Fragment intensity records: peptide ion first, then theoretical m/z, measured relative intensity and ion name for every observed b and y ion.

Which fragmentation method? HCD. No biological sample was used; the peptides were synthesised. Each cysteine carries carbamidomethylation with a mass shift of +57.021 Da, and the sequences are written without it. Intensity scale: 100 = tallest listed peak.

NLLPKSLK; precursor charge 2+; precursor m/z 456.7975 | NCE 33
147.1128	48	y1
228.1343	60	b2
260.1969	7	y2
286.6920	6	y5^2+
327.2027	53	b6^2+
341.2183	34	b3
343.2340	4	y6^2+
347.2289	21	y3
475.3239	10	y4
572.3766	100	y5
685.4607	54	y6
798.5447	2	y7

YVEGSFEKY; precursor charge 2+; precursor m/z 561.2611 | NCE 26
182.0812	7	y1
263.1390	39	b2
310.1761	7	y2
392.1816	6	b3
439.2187	3	y3
479.7295	2	y8^2+
586.2871	4	y4
673.3192	4	y5
730.3406	23	y6
812.3461	3	b7
859.3832	100	y7
940.4411	3	b8
958.4517	11	y8

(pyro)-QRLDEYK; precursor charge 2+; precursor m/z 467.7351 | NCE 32
147.1128	46	y1
268.1404	8	b2
310.1761	43	y2
381.2245	2	b3
439.2187	10	y3
496.2514	57	b4
554.2457	4	y4
625.2940	100	b5
667.3297	5	y5
788.3574	30	b6

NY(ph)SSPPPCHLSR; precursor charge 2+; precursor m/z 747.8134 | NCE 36
175.1190	13	y1
262.1510	8	y2
358.0799	54	b2
375.2350	4	y3
385.1923	13	y6^2+
433.7187	51	y7^2+
445.1119	15	b3
482.2451	54	y8^2+
512.2939	9	y4
769.3774	38	y6
866.4301	59	y7
963.4829	100	y8
1050.5149	23	y9
1137.5470	42	y10

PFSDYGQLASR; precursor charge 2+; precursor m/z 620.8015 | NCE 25
175.1190	2	y1
245.1284	39	b2
262.1510	6	y2
332.1605	12	b3
333.1881	7	y3
446.2722	7	y4
447.1874	19	b4
572.2751	5	y10^2+
574.3307	5	y5
610.2507	7	b5
631.3522	32	y6
667.2722	1	b6
794.4155	30	y7
908.4149	2	b8
909.4424	20	y8
979.4520	3	b9
996.4745	100	y9
1143.5430	29	y10

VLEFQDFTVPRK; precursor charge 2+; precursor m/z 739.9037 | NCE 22
147.1128	3	y1
213.1598	28	b2
303.2139	2	y2
342.2024	23	b3
400.2667	100	y3
489.2708	11	b4
499.3351	20	y4
569.3062	37	y9^2+
600.3828	23	y5
617.3293	12	b5
633.8275	73	y10^2+
666.8510	5	b11^2+
690.3695	26	y11^2+
732.3563	27	b6
747.4512	45	y6
862.4781	36	y7
879.4247	9	b7
980.4724	7	b8
990.5367	26	y8
1079.5408	16	b9
1137.6051	27	y9
1266.6477	21	y10

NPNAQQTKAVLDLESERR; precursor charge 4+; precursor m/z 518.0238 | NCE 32
166.1137	5	y2^2+
175.1190	6	y1
212.1030	10	b2
274.1510	5	y4^2+
331.2201	5	y2
338.6723	1	y5^2+
395.2143	31	y6^2+
441.7250	1	b8^2+
452.7278	9	y7^2+
509.2698	35	y8^2+
547.2947	3	y4
558.3041	1	y14^3+
558.8040	41	y9^2+
581.9831	4	y15^3+
594.3226	100	y10^2+
619.9974	8	y16^3+
652.3483	4	y17^3+
708.8939	2	y12^2+
772.9232	2	y13^2+
789.4213	3	y6
904.4483	1	y7